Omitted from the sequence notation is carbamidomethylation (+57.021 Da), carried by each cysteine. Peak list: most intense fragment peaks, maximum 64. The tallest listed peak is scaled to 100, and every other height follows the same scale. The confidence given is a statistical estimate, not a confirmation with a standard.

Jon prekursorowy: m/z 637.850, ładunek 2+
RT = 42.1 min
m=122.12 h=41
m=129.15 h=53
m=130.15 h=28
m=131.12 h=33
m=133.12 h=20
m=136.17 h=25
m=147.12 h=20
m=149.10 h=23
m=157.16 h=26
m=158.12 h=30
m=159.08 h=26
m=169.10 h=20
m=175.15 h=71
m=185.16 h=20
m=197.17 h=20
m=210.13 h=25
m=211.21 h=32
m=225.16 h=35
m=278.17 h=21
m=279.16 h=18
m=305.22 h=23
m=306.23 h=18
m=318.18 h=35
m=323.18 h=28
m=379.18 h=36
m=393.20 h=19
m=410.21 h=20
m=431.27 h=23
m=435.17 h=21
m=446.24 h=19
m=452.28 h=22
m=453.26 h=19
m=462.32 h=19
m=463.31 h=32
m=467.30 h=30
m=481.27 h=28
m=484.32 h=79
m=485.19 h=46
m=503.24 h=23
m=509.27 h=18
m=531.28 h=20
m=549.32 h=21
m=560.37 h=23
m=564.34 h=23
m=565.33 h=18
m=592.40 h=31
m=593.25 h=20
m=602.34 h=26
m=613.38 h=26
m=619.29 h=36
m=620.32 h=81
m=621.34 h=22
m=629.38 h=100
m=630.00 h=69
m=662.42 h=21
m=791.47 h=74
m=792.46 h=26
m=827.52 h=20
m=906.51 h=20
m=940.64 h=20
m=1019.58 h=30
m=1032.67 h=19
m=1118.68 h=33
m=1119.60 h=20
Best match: RVLDEITLCR (about even); RVLDELTLCR (about even)
Mass alone cannot separate the I and L versions.
Precursor neutral mass: 1273.685 Da
Peak identities for the leading candidate:
m=122.12 h=41 [?]
m=129.15 h=53 [a1+]
m=130.15 h=28 [?]
m=131.12 h=33 [?]
m=133.12 h=20 [?]
m=136.17 h=25 [?]
m=147.12 h=20 [?]
m=149.10 h=23 [?]
m=157.16 h=26 [y1-H2O+]
m=158.12 h=30 [y1-NH3+]
m=159.08 h=26 [?]
m=169.10 h=20 [?]
m=175.15 h=71 [y1+]
m=185.16 h=20 [?]
m=197.17 h=20 [?]
m=210.13 h=25 [?]
m=211.21 h=32 [?]
m=225.16 h=35 [?]
m=278.17 h=21 [?]
m=279.16 h=18 [?]
m=305.22 h=23 [?]
m=306.23 h=18 [?]
m=318.18 h=35 [y2-NH3+]
m=323.18 h=28 [?]
m=379.18 h=36 [?]
m=393.20 h=19 [?]
m=410.21 h=20 [?]
m=431.27 h=23 [y3-NH3+]
m=435.17 h=21 [?]
m=446.24 h=19 [?]
m=452.28 h=22 [?]
m=453.26 h=19 [?]
m=462.32 h=19 [?]
m=463.31 h=32 [?]
m=467.30 h=30 [b4-NH3+]
m=481.27 h=28 [?]
m=484.32 h=79 [b4+]
m=485.19 h=46 [?]
m=503.24 h=23 [?]
m=509.27 h=18 [?]
m=531.28 h=20 [y4-H2O+]
m=549.32 h=21 [y4+]
m=560.37 h=23 [?]
m=564.34 h=23 [?]
m=565.33 h=18 [?]
m=592.40 h=31 [?]
m=593.25 h=20 [?]
m=602.34 h=26 [?]
m=613.38 h=26 [b5+]
m=619.29 h=36 [?]
m=620.32 h=81 [?]
m=621.34 h=22 [?]
m=629.38 h=100 [?]
m=630.00 h=69 [?]
m=662.42 h=21 [y5+]
m=791.47 h=74 [y6+]
m=792.46 h=26 [y6+ iso1]
m=827.52 h=20 [b7+]
m=906.51 h=20 [y7+]
m=940.64 h=20 [b8+]
m=1019.58 h=30 [y8+]
m=1032.67 h=19 [?]
m=1118.68 h=33 [y9+]
m=1119.60 h=20 [y9+ iso1]

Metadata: Taxon: Trypanosoma brucei. The enzyme used for digestion was trypsin. Acquisition: HCD on Orbitrap Fusion Lumos. Fragment m/z values are accurate only to about 0.5.